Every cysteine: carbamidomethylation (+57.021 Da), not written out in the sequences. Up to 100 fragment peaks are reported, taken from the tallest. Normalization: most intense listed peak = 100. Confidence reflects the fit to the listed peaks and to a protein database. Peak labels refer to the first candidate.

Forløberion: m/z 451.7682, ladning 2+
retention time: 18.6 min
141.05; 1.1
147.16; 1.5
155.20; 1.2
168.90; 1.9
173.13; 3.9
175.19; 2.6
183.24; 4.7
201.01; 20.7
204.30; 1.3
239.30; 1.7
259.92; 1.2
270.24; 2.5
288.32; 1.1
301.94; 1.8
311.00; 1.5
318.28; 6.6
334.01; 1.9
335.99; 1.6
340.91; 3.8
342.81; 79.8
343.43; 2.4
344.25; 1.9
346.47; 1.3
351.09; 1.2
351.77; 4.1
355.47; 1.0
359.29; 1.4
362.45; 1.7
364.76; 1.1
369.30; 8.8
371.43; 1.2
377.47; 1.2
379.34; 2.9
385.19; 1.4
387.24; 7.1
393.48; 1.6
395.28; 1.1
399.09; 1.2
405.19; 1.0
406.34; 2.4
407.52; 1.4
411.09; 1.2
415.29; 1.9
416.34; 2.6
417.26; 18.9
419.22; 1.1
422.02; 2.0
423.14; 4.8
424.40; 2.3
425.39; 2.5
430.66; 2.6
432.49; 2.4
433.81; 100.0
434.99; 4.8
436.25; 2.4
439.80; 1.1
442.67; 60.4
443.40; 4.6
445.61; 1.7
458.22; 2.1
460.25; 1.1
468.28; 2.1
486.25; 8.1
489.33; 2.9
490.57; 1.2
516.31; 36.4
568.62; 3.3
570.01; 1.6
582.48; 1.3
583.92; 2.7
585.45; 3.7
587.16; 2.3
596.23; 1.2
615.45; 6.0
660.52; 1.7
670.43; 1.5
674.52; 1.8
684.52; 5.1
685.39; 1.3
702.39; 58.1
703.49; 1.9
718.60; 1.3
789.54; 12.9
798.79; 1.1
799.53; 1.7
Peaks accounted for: 318.28: y3 +NGK, 417.26: y4 +V, 516.31: y5 +V, 615.45: y6 +V, 702.39: y7 +S, 351.77: y7(2+), 789.54: y8 +S, 201.01: b2 +IS, 387.24: b4 +SV, 486.25: b5 +V, 585.45: b6 +V, 684.52: y7-18, 342.81: y7-18(2+), 183.24: b2-18, 270.24: b3-18, 369.30: b4-18, 468.28: b5-18, 173.13: a2, 442.67: p-18(2+), 685.39: y7-18 isotope, 703.49: y7 isotope
Proposed sequence: ISSVVVNGK
Posterior probability: 0.99
Lower-ranked matches: none
Mods: none
Molecular formula: C39H71N11O13
Theoretical neutral mass: 901.5233 Da
Error: -1.6 ppm
Explained intensity: 62%
Stretches of unproven order: N7-K9

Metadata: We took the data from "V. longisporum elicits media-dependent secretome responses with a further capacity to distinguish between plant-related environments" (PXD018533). The analysed material came from Verticillium longisporum. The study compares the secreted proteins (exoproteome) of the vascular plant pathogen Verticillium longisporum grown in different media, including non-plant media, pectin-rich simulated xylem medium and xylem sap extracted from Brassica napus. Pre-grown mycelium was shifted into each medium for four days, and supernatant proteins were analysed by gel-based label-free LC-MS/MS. Recorded for this sample: strain: Vl43; material: culture supernatant (exoproteome); medium: simulated xylem medium; time: 4 days in test medium after 4 days pre-culture. The protein sample was treated with trypsin for digestion. Instrument: LTQ Orbitrap Velos (fragmentation by CID). Fragment m/z values are accurate only to about 0.5.